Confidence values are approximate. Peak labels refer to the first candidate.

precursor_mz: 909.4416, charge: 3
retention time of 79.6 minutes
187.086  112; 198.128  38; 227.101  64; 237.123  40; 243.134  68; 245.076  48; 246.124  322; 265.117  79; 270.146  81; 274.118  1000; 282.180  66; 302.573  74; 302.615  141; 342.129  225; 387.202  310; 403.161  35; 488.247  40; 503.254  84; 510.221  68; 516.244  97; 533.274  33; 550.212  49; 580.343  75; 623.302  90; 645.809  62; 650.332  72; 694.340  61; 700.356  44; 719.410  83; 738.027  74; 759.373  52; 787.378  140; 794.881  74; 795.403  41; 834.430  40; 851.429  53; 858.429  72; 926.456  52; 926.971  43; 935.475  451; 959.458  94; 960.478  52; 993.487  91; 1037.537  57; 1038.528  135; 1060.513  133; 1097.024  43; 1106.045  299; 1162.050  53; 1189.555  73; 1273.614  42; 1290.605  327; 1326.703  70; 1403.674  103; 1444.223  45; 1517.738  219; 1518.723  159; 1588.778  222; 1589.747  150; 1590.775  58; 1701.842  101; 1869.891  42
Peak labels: internal EP = 227.101; internal LE = 243.134; internal ED = 245.076; a2 = 246.124; b2 = 274.118; internal PAL = 282.180; internal PED = 342.129; b3 = 387.202; a4 = 488.247; y4 = 503.254; internal PEDPA = 510.221; b4 = 516.244; internal PALANI = 580.343; internal PEDPAL = 623.302; y11++ = 645.809; y5 = 650.332; y13++ = 759.373; y6 = 787.378; y14++ = 794.881; y15++ = 851.429; y7 = 858.429; y17-H2O++ = 926.456; y17-NH3++ = 926.971; y17++ = 935.475; y8 = 959.458; y9 = 1060.513; y20-H2O++ = 1097.024; y20++ = 1106.045; y21-NH3++ = 1162.050; y10 = 1189.555; y11 = 1290.605; y12 = 1403.674; y13 = 1517.738; y14 = 1588.778; y15 = 1701.842
Ranked matches:
1) SWLEPEDPALANITETTAHFAQER: 99%
Chemical formula: C120H180N32O41
Intensity explained: 73%
Cleavages seen: 16 of 23
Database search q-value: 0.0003
Protein: Nephrocystin 3-like N-terminal domain-containing protein (ASPBRDRAFT_211648, A0A1L9U3L0)
Organism: Aspergillus brasiliensis
Measured neutral mass: 2725.303 Da

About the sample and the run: Organism: Aspergillus brasiliensis CBS 101740. Sample conditions: strain: CBS 101740; material: conidia; treatment: untreated control; dose: 0 J/cm2. Enzyme used for proteolysis: trypsin. Source instrument: Q Exactive HF.